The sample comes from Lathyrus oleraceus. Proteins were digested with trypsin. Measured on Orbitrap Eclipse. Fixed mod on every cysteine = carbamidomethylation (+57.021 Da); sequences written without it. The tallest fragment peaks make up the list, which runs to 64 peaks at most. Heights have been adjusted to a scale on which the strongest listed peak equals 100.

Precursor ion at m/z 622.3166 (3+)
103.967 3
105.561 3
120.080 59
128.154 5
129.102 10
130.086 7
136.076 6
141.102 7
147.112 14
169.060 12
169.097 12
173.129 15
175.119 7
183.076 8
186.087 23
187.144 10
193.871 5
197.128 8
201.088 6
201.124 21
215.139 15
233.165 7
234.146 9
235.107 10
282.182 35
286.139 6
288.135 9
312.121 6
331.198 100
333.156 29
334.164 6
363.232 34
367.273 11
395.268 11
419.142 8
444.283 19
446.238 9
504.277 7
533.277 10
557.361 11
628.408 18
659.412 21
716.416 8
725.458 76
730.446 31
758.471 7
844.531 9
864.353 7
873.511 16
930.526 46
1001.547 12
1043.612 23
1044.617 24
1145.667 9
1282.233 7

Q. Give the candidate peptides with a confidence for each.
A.
1. ANFLSSEDFEPALIPSK 99%

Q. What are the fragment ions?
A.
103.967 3 unassigned
105.561 3 unassigned
120.080 59 Imm-F
128.154 5 unassigned
129.102 10 y1-H2O
130.086 7 y1-NH3
136.076 6 unassigned
141.102 7 int. PA-CO
147.112 14 y1
169.060 12 b2-NH3
169.097 12 int. PA
173.129 15 int. LS-CO
175.119 7 unassigned
183.076 8 unassigned
186.087 23 b2
187.144 10 unassigned
193.871 5 unassigned
197.128 8 unassigned
201.088 6 unassigned
201.124 21 int. LS
215.139 15 unassigned
233.165 7 unassigned
234.146 9 y2
235.107 10 unassigned
282.182 35 int. PAL
286.139 6 unassigned
288.135 9 unassigned
312.121 6 unassigned
331.198 100 y3
333.156 29 b3
334.164 6 unassigned
363.232 34 y7++
367.273 11 unassigned
395.268 11 int. PALI
419.142 8 int. SSED
444.283 19 y4
446.238 9 b4
504.277 7 unassigned
533.277 10 b5
557.361 11 y5
628.408 18 y6
659.412 21 unassigned
716.416 8 unassigned
725.458 76 y7
730.446 31 unassigned
758.471 7 unassigned
844.531 9 unassigned
864.353 7 unassigned
873.511 16 unassigned
930.526 46 unassigned
1001.547 12 unassigned
1043.612 23 unassigned
1044.617 24 unassigned
1145.667 9 unassigned
1282.233 7 unassigned

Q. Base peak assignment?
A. m/z 331.198 is labelled y3, which refers to the last 3 residues (PSK), charge 1+.

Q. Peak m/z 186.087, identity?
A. The signal at m/z 186.087 corresponds to b2, namely the first 2 residues (AN), charge 1+.

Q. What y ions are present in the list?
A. y1, y2, y3, y4, y5, y6 and y7.

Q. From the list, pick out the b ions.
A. b2, b3, b4 and b5.